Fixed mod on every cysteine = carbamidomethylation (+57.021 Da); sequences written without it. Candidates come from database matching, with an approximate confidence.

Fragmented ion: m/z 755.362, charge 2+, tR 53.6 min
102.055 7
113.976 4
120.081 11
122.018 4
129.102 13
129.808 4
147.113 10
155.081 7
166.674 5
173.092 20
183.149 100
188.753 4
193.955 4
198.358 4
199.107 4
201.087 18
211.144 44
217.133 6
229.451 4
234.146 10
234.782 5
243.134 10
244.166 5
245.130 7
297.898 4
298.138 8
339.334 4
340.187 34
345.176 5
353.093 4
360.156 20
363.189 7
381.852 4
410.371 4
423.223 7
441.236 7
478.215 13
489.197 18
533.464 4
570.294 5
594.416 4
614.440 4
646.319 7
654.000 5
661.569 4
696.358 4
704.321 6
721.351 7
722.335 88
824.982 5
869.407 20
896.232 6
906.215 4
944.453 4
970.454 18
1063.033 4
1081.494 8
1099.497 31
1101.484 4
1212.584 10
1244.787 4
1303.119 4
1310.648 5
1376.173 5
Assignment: AEPLETFPFDQ(deam)SK
Match confidence: 99%
PTMs: deamidation on Q11; Molecular formula: C69H100N14O24; Monoisotopic mass: 1508.7035 Da; Intensity explained: 77%; Cleavages seen: 10 of 12; Source protein: Sulfide:quinone oxidoreductase, mitochondrial (SQOR, Q9Y6N5); Position in protein: 397-409; Taxon: Homo sapiens
What each peak is:
102.055 7 E immonium
113.976 4 n/a
120.081 11 F immonium
122.018 4 n/a
129.102 13 y1-H2O+
129.808 4 n/a
147.113 10 y1+
155.081 7 n/a
166.674 5 n/a
173.092 20 a2+
183.149 100 internal-PL-CO
188.753 4 n/a
193.955 4 n/a
198.358 4 n/a
199.107 4 n/a
201.087 18 b2+
211.144 44 internal-PL
217.133 6 internal-FP-CO
229.451 4 n/a
234.146 10 y2+
234.782 5 n/a
243.134 10 internal-LE
244.166 5 n/a
245.130 7 internal-FP
297.898 4 n/a
298.138 8 b3+
339.334 4 n/a
340.187 34 internal-EPL
345.176 5 y3-H2O+
353.093 4 n/a
360.156 20 internal-PFD
363.189 7 y3+
381.852 4 n/a
410.371 4 n/a
423.223 7 n/a
441.236 7 internal-PLET
478.215 13 y4+
489.197 18 internal-PFDQ(deam)
533.464 4 n/a
570.294 5 n/a
594.416 4 n/a
614.440 4 n/a
646.319 7 y11-H2O++
654.000 5 n/a
661.569 4 n/a
696.358 4 n/a
704.321 6 y6-H2O+
721.351 7 n/a
722.335 88 y6+
824.982 5 n/a
869.407 20 y7+
896.232 6 n/a
906.215 4 n/a
944.453 4 n/a
970.454 18 y8+
1063.033 4 n/a
1081.494 8 y9-H2O+
1099.497 31 y9+
1101.484 4 n/a
1212.584 10 y10+
1244.787 4 n/a
1303.119 4 n/a
1310.648 5 n/a
1376.173 5 n/a

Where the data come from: In terms of species, the sample is from Homo sapiens. Conditions of this sample: clinical group: histologically normal; time: adult; material: kidney; extract: basic reversed-phase peptide fractionation; method: basic reversed-phase fractionation, LTQ Orbitrap Velos; fraction: 05. The peptides result from digestion with trypsin. Fragmentation: HCD.